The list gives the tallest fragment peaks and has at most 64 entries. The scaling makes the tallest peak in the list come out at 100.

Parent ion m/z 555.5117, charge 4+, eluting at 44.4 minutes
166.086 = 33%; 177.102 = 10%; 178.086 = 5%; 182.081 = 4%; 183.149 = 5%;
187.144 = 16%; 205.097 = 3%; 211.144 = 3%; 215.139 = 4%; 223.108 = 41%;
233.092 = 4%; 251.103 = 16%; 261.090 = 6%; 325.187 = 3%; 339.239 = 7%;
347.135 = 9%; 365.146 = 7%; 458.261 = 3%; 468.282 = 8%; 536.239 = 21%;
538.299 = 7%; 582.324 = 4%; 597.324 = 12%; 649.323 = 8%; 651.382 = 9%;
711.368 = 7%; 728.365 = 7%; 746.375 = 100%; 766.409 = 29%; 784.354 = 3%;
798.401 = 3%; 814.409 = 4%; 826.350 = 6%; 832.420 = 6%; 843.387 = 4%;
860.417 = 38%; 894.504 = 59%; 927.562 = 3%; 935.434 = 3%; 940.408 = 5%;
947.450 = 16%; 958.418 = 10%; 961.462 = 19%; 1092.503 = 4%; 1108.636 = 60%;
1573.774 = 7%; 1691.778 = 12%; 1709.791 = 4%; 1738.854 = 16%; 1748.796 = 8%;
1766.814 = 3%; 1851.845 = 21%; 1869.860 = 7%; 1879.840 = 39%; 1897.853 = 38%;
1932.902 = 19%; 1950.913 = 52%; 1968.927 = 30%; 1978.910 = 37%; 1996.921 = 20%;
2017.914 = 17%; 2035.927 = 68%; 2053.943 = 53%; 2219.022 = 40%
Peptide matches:
1. MAYDRRGRPGDRYDGMVGF, 90%
Chemical formula: C94H143N31O28S2; Calculated monoisotopic mass: 2218.0160 Da; Precursor error: +0.8 ppm; Bond coverage: 6 of 18; Protein: Heterogeneous nuclear ribonucleoprotein K (HNRNPK, P61978); Residues: 321-339; Order not fixed by the main ion series: M1-D4, R5-D14
Peak identities: {"b_18-H2O": 2035.93, "b_18": 2053.94, "y_2": 223.11, "parent": 2219.02, "b_16-H2O": 1879.84, "b_16": 1897.85, "b_17-H2O": 1978.91, "y_1": 166.09, "a_17": 1968.93, "b_17": 1996.92, "y_15": 1738.85, "b_14-H2O": 1691.78, "b_15-H2O": 1748.80, "a_16": 1869.86, "b_14": 1709.79, "y_2-H2O": 205.10, "b_15": 1766.81}
Probably co-isolated: YSNPIKEEM, charge 2, m/z 555.76; its peaks: b_2 251.10, b_3 365.15, y_4 536.24, y_5 649.32, y_6 746.38, b_7 832.42, y_7 860.42, y_8 947.45, b_8 961.46

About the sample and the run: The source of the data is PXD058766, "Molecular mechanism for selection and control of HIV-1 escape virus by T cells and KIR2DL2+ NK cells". The study's record names Homo sapiens and Human immunodeficiency virus 1. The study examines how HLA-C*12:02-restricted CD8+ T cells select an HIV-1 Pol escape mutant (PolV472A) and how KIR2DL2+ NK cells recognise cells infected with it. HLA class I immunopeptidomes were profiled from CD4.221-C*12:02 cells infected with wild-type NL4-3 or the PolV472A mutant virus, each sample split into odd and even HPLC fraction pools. Conditions of this sample: strain: CD4.221-C*12:02; material: B lymphoblastoid cells; treatment: HIV-1 NL4-3 PolV472A infection; genotype: virus Pol V472A mutant; time: 3 days post infection; extract: HLA class I peptides (W6/32 immunoprecipitation); fraction: odd fraction pool. A protease was not used on the sample before the peptides were measured. Tandem mass spectra were obtained on Q Exactive HF.